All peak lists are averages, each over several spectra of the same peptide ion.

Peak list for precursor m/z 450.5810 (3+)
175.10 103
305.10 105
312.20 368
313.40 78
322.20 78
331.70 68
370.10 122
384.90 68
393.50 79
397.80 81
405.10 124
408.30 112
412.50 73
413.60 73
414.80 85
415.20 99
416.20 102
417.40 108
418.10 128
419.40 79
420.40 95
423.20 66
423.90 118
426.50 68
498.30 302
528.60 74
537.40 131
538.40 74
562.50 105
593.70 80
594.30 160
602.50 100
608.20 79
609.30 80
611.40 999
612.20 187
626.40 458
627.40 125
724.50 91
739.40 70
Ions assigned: y1 at 175.10 | y2 at 312.20 | y5 at 626.40 | y6 at 739.40 | b7 at 724.50 | y5-17 at 609.30 | y11-18(2+) at 602.50 | y4 or b5 at 498.30 | b6 or y11(2+) at 611.40 | y5 M+1 at 627.40
Hits:
* KPGTNILQADHR (99%)
Mods: none; Monoisotopic mass: 1348.7211 Da; Protein: Proteasomal ubiquitin receptor ADRM1 homolog rpn1302 (rpn1302, Q9USM1); Residues the ladder does not order: K1-I6, Q8-D10

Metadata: The sample is from Schizosaccharomyces pombe. The spectra were recorded with CID fragmentation. MS2 resolution: low (0.5 m/z tolerance).